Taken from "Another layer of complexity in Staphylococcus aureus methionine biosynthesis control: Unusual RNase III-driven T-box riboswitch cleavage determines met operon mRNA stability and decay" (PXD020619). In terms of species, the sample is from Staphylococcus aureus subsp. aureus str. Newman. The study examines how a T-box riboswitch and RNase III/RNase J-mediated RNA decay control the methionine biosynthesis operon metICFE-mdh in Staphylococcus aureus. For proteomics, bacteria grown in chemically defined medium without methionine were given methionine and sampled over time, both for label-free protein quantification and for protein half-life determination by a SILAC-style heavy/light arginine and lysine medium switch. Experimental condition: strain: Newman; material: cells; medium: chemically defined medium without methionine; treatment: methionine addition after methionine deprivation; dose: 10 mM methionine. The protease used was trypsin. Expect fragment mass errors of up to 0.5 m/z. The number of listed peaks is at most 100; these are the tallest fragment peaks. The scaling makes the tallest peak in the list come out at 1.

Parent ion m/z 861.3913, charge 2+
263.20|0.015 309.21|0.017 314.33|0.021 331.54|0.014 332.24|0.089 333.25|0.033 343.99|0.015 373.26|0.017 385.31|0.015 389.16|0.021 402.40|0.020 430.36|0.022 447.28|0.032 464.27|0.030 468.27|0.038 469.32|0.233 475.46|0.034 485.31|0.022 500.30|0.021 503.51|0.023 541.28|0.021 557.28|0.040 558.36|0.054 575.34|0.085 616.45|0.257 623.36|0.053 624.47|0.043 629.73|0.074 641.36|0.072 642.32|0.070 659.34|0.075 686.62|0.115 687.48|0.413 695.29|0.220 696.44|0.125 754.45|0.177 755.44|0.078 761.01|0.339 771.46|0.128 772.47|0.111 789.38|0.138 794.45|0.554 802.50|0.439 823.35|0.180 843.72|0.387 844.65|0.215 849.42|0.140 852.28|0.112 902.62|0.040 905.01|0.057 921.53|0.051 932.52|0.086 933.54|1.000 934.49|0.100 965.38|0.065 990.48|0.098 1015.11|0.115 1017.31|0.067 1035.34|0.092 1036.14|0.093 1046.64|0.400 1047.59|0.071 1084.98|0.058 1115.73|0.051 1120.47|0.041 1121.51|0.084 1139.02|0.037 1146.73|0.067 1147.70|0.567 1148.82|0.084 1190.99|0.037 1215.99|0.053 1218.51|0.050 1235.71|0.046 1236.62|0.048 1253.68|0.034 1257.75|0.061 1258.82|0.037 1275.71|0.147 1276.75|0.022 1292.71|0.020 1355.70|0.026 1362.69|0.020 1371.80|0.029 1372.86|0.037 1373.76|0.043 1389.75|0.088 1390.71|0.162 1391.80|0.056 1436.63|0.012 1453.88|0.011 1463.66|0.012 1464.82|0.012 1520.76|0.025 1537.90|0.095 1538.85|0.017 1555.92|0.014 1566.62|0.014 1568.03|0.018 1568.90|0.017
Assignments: 332.24: y2, 469.32: y3, 616.45: y4, 687.48: y5, 802.50: y6, 933.54: y7, 1046.64: y8, 1147.70: y9, 1275.71: y10, 1389.75: y11, 761.01: y12++, 333.25: b3, 447.28: b4, 575.34: b5, 789.38: b7, 1253.68: b11, 1390.71: b12, 1537.90: b13, 314.33: y2-H2O, 1257.75: y10-H2O, 1371.80: y11-H2O, 686.62: y11-H2O++, 430.36: b4-NH3, 557.28: b5-H2O, 558.36: b5-NH3, 659.34: b6-NH3, 771.46: b7-H2O, 902.62: b8-H2O, 1235.71: b11-H2O, 1236.62: b11-NH3, 1373.76: b12-NH3, 1362.69: a12, 852.28: precursor-H2O++, 934.49: y7 M+1, 1047.59: y8 M+1, 1148.82: y9 M+1, 1258.82: y10-H2O M+1, 1276.75: y10 M+1, 1391.80: b12 M+1, 1538.85: b13 M+1
First choice: SNMNQTIMDAFHFR(+10)
Assignment confidence: 99%
PTMs: a heavy SILAC label on R14
Elemental formula: C67[13C]6H110N18[15N]4O22S2
Precursor error: -0.5 ppm
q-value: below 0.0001
Protein match: Putative NAD(P)H nitroreductase SAV2523 (SAV2523, Q99RB2)